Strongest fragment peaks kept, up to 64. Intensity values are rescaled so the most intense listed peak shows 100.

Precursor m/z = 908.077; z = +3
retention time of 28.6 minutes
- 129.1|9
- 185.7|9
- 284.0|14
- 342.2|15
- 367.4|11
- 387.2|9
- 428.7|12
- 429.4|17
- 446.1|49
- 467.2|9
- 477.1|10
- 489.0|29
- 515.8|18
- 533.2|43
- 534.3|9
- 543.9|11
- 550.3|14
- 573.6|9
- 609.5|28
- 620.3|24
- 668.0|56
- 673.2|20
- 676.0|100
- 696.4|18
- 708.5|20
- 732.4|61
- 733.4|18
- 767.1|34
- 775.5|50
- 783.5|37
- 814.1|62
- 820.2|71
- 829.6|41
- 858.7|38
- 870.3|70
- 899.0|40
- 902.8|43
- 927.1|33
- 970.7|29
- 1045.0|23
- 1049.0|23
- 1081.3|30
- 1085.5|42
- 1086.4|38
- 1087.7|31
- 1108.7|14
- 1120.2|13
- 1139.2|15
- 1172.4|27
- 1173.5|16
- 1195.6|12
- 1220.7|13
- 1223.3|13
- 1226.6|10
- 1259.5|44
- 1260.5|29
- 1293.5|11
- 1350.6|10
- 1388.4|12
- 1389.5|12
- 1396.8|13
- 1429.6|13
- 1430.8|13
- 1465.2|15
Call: RSNMHFTSSSTGGLSSSQSSYSPSSR
How sure: 0.99
Formula: C109H172N36O44S; Calculated mass: 2721.2049 Da; Cleavages seen: 12 of 25; Precursor neutral mass: 2721.209 Da
Peaks accounted for: 129.1 (a1), 387.2 (b6²⁺), 446.1 (y4), 533.2 (y5), 534.3 (y5 isotope), 676.0 (b13²⁺), 696.4 (y6), 732.4 (b14²⁺), 775.5 (b15²⁺), 783.5 (y7), 870.3 (y8), 927.1 (b18²⁺), 970.7 (b19²⁺), 1049.0 (y21²⁺), 1085.5 (y10), 1108.7 (y22-H2O²⁺), 1139.2 (b22²⁺), 1172.4 (y11), 1173.5 (y11 isotope), 1259.5 (y12), 1260.5 (y12 isotope), 1293.5 (b12), 1350.6 (b13), 1429.6 (y14)

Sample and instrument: In terms of species, the sample is from Mus musculus. The sample: strain: Swiss; material: brain synaptic membrane fraction; time: postnatal day 15. The proteins were cleaved with trypsin. MS/MS on Orbitrap Fusion, fragmentation by HCD. The fragment scans are low resolution (about ±0.5 m/z).